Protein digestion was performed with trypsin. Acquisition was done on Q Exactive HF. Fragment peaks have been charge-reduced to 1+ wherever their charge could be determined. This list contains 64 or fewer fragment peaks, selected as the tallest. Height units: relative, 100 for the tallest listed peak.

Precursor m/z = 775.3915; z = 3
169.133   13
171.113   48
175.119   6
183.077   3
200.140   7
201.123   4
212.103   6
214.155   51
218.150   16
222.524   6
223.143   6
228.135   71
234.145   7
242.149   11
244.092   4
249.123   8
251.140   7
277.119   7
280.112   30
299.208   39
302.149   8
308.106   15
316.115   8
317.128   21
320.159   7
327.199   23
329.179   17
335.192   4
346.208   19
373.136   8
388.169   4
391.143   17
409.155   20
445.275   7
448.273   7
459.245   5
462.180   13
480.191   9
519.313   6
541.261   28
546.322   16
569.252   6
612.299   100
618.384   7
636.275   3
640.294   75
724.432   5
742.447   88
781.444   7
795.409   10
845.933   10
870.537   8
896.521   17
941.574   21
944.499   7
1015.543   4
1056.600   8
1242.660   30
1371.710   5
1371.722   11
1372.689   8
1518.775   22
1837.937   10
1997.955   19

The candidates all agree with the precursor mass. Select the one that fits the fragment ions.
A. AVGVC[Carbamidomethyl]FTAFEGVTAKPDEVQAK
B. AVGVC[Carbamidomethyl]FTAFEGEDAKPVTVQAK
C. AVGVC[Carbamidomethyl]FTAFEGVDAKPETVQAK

AVGVC[Carbamidomethyl]FTAFEGEDAKPVTVQAK, labeled B. Matched ions (b and y): 14 for A, 19 for B and 15 for C.

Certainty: very strong, 99%
Peak annotations: 218.150 (y2), 346.208 (y3), 445.275 (y4), 223.143 (y4++), 546.322 (y5), 742.447 (y7), 870.537 (y8), 941.574 (y9), 1056.600 (y10), 1242.660 (y12), 1371.710 (y13), 1518.775 (y14), 795.409 (y15++), 845.933 (y16++), 1837.937 (y17), 1997.955 (y18), 171.113 (b2), 228.135 (b3), 327.199 (b4), 201.123 (y2-NH3), 329.179 (y3-NH3), 724.432 (y7-H2O), 200.140 (a3), 299.208 (a4), 249.123 (int. FT), 277.119 (int. FE), 280.112 (int. C[Carbamidomethyl]F-CO), 302.149 (int. FTA-H2O), 308.106 (int. C[Carbamidomethyl]F), 316.115 (int. EGE), 317.128 (int. GVC[Carbamidomethyl]), 320.159 (int. FTA), 373.136 (int. GEDA), 391.143 (int. C[Carbamidomethyl]FT-H2O), 409.155 (int. C[Carbamidomethyl]FT), 480.191 (int. C[Carbamidomethyl]FTA)